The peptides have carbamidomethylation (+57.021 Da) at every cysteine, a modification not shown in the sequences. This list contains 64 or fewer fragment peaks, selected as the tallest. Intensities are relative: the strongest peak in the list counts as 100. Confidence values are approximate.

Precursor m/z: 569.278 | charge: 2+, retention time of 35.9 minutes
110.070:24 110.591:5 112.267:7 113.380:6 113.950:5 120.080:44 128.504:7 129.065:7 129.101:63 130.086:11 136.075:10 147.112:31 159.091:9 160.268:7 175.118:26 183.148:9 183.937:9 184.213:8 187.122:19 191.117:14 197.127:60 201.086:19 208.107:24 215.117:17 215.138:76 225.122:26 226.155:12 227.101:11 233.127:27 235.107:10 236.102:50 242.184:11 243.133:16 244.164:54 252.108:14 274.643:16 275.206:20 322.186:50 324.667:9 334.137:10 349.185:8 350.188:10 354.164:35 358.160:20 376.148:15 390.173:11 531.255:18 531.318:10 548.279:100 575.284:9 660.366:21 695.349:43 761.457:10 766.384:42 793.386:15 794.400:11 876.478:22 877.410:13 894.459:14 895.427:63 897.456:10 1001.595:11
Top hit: EIEAFPEFR
How sure: near certain, 99%
PTMs: none | Formula: C53H76N12O16 | Calculated mass: 1136.5502 Da | Matched intensity: 44% | Bonds covered: 6 of 8 | Organism: Flavobacterium johnsoniae | Measured neutral mass: 1136.541 Da
Peak identities:
110.070 24 ?
110.591 5 ?
112.267 7 ?
113.380 6 ?
113.950 5 ?
120.080 44 Imm-F
128.504 7 ?
129.065 7 ?
129.101 63 ?
130.086 11 ?
136.075 10 ?
147.112 31 ?
159.091 9 ?
160.268 7 ?
175.118 26 y1
183.148 9 ?
183.937 9 ?
184.213 8 ?
187.122 19 ?
191.117 14 ?
197.127 60 ?
201.086 19 int. EA
208.107 24 ?
215.117 17 ?
215.138 76 a2
225.122 26 b2-H2O
226.155 12 ?
227.101 11 int. PE
233.127 27 ?
235.107 10 ?
236.102 50 ?
242.184 11 ?
243.133 16 b2
244.164 54 ?
252.108 14 ?
274.643 16 y4²⁺
275.206 20 ?
322.186 50 y2
324.667 9 ?
334.137 10 ?
349.185 8 ?
350.188 10 ?
354.164 35 b3-H2O
358.160 20 ?
376.148 15 ?
390.173 11 ?
531.255 18 y4-NH3
531.318 10 ?
548.279 100 y4
575.284 9 ?
660.366 21 ?
695.349 43 y5
761.457 10 ?
766.384 42 y6
793.386 15 ?
794.400 11 ?
876.478 22 ?
877.410 13 y7-H2O
894.459 14 ?
895.427 63 y7
897.456 10 ?
1001.595 11 ?

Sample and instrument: The sample material stems from Flavobacterium johnsoniae UW101. The sample: strain: UW101; material: soluble fraction; extract: SDS-PAGE gel bands, trypsin digest. Protein cleavage by trypsin. Instrument = Orbitrap Fusion Lumos.